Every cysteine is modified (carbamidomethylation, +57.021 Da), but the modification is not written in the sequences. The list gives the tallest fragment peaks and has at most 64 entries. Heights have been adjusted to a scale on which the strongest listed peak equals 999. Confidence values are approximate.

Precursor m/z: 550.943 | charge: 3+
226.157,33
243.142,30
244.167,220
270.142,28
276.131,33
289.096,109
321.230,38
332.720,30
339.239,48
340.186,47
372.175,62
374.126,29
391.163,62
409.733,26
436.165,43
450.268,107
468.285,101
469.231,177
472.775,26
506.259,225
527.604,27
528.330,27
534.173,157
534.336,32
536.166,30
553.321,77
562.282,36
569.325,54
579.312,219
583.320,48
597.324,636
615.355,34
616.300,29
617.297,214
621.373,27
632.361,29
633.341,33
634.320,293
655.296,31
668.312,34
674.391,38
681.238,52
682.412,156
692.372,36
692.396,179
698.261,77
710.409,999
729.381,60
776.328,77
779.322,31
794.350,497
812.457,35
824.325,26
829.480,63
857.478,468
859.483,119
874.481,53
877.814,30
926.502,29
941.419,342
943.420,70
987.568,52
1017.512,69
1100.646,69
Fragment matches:
- 226.157: b2
- 244.167: y2
- 289.096: internal CQ
- 321.230: b3-18
- 339.239: b3
- 340.186: internal PLE
- 372.175: internal LEE
- 391.163: internal QFD
- 436.165: internal FCQ
- 450.268: b4-18
- 468.285: b4
- 469.231: internal PLEE
- 506.259: y4
- 579.312: b5-18
- 597.324: b5
- 617.297: y5-17
- 634.320: y5
- 682.412: a6
- 692.396: b6-18
- 710.409: b6
- 729.381: internal PLEELF
- 794.350: y6
- 829.480: a7
- 857.478: b7
- 941.419: y7
- 1017.512: b8
Peptide: KPLEELFCQFDPK
Estimated confidence: 0.50
Other candidates: KPLEEIFCQFDPK (0.50)

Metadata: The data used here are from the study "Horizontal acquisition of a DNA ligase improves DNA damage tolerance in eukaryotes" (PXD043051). The sample was taken from Adineta vaga. Conditions of this sample: material: whole animal soluble protein extract. The protease used was trypsin. MS/MS acquired on timsTOF Pro.